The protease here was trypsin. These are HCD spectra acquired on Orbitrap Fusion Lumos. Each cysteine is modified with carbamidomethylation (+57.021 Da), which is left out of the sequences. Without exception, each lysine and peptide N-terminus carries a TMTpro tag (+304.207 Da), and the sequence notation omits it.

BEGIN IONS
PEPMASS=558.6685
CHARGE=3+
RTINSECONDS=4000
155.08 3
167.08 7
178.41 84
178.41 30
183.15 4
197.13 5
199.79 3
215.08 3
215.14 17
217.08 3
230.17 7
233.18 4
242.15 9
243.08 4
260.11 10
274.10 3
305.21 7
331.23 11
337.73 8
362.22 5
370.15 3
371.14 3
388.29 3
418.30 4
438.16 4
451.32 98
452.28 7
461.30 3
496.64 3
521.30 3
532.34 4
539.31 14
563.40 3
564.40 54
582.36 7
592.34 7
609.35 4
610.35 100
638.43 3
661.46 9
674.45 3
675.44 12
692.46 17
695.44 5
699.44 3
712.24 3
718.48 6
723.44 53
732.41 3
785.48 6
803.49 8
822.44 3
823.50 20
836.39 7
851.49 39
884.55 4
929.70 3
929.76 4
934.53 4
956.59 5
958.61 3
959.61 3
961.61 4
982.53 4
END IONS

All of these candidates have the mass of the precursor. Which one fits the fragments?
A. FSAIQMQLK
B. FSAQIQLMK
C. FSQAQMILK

Answer: A

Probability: 0.99
Peaks accounted for: 451.32 = y1, 564.40 = y2, 692.46 = y3, 823.50 = y4, 452.28 = b1, 539.31 = b2, 610.35 = b3, 723.44 = b4, 851.49 = b5, 982.53 = b6, 674.45 = y3-H2O, 675.44 = y3-NH3, 934.53 = y5-NH3, 521.30 = b2-H2O, 592.34 = b3-H2O, 582.36 = a3, 695.44 = a4, 242.15 = internal IQ, 260.11 = internal QM, 305.21 = intact tag